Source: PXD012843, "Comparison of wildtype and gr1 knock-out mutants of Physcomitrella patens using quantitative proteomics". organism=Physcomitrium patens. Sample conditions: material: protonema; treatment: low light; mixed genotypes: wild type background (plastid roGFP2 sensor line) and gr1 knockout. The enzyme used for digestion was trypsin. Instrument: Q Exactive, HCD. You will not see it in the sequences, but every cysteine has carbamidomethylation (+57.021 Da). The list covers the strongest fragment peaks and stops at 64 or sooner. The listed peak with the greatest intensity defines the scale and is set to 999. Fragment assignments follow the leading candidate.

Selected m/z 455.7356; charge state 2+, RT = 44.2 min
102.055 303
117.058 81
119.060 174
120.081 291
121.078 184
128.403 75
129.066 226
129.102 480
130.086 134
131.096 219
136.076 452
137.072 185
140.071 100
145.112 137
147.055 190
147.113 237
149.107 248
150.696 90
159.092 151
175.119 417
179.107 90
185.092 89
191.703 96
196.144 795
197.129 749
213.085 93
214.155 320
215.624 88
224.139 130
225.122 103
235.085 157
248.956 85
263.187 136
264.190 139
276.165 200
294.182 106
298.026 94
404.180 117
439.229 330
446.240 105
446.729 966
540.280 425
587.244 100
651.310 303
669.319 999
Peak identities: 175.119 y1 +R, 276.165 y2 +T, 439.229 y3 +Y, 540.280 y4 +T, 669.319 y5 +E, 651.310 y5-H2O, 224.139 b2-H2O, 225.122 b2-NH3, 214.155 a2, 446.729 precursor-H2O++, 102.055 imm. E, 136.076 imm. Y
Assignment: QIETYTR (very strong)
Mods: none | Monoisotopic mass: 909.4556 Da | Share of listed intensity explained: 44% | Bonds covered: 5 of 6 | Organism: Physcomitrium patens | Measured neutral mass: 909.457 Da | Residues the ladder does not order: Q1-I2